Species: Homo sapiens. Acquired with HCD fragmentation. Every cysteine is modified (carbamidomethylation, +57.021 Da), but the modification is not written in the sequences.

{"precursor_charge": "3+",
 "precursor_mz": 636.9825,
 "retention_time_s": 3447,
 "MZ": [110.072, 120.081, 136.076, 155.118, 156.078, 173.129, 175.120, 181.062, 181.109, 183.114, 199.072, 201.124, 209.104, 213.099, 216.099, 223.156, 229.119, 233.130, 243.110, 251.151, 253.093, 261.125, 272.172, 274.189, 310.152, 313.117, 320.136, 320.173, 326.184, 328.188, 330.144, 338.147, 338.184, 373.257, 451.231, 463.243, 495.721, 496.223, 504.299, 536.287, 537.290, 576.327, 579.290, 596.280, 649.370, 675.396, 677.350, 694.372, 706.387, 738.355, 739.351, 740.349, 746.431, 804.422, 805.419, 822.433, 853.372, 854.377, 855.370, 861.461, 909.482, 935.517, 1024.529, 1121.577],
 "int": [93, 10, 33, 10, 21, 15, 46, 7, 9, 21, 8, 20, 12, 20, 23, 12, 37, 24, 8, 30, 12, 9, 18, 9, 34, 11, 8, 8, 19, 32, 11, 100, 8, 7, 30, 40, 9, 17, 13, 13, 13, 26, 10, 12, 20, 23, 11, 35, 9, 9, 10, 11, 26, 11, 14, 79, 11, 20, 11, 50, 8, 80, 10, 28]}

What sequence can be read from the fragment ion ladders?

Neutral mass 1907.926 Da (precursor m/z 636.9825, 3+).

Reading the y ions from the C-terminus, with water plus a proton (19.018) as the start:
y1 156.078: +137.060 = H
y2 213.099: +57.021 = G
y3 326.184: +113.085 = L/I
y4 463.243: +137.059 = H
y5 576.327: +113.084 = L/I
y6 675.396: +99.069 = V
y7 746.431: +71.035 = A
y8 861.461: +115.030 = perhaps D
y9 1024.529: +163.068 = Y
y10 1121.577: +97.048 = P
The last y ion falls 787.36 short of MH+, which corresponds to a stretch that the mass alone does not identify

b series (read from the N-terminus; start 1.007, a proton):
b2 229.119: +228.112 = maybe D + L/I, or E + V, or M + P; order not shown
b3 328.188: +99.069 = V

Between the cleavages of b 328.188 and y 1121.577, by the precursor mass: 460.18 = a stretch that the mass alone does not identify

Reading, N- to C-terminus: (228.112 Da)V(460.18 Da)PY(115.030 Da)AVLHLGH (unresolved stretches are given as masses). I and L are not distinguished.

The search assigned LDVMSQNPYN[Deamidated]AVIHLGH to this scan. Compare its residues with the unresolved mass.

228.112 Da is LD, whose residues add up to 228.111.
460.18 Da is MSQN, whose residues add up to 460.174.
115.030 Da is N[Deamidated], whose residues add up to 115.027.
Its calculated mass is 1907.920 Da, and the precursor gives 1907.926.

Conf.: very high, 99%
Marked peaks: y1 = 156.08, y2 = 213.10, y3 = 326.18, y4 = 463.24, y5 = 576.33, y6 = 675.40, y7 = 746.43, y8 = 861.46, y9 = 1024.53, y10 = 1121.58, b2 = 229.12, b3 = 328.19, a2 = 201.12, internal SQN = 330.14, imm. H = 110.07, imm. Y = 136.08